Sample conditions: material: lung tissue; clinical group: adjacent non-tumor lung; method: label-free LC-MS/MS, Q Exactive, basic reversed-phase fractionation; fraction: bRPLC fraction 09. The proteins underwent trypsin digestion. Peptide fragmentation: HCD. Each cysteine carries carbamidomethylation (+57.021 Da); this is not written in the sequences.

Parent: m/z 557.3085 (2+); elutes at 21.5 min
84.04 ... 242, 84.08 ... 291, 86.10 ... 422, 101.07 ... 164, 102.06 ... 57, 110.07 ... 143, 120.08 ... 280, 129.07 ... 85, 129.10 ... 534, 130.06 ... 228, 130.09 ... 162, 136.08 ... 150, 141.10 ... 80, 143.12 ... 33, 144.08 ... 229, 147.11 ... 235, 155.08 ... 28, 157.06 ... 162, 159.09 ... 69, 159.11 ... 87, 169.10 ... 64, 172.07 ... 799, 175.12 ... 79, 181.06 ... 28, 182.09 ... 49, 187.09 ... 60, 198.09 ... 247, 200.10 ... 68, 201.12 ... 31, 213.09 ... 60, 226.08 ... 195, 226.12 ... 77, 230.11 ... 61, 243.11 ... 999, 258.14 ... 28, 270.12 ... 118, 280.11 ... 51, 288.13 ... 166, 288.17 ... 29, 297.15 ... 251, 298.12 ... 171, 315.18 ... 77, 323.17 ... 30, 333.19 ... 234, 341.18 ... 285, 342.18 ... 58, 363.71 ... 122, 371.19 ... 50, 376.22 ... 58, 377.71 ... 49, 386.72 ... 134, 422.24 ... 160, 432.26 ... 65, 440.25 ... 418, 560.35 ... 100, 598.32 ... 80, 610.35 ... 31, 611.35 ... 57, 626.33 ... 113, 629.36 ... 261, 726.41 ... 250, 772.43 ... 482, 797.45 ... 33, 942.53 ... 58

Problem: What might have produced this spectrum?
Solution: (carb)-QAVPDKVWK (99%)

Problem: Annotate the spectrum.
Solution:
b2	243.11
b1	172.07
y1-18	129.10
y6	772.43
VPDK internal	440.25
K-17 immonium	84.08
PDK internal	341.18
Q-17 immonium	84.04
y1	147.11
y2	333.19
a1	144.08
b2-17	226.08
Q immonium	101.07
y1-17	130.09
y6^2	386.72
PDKVW internal	626.33
y4	560.35
y2-18	315.18
W immonium	159.09
y3	432.26
b3	342.18
y8	942.53
y6-18^2	377.71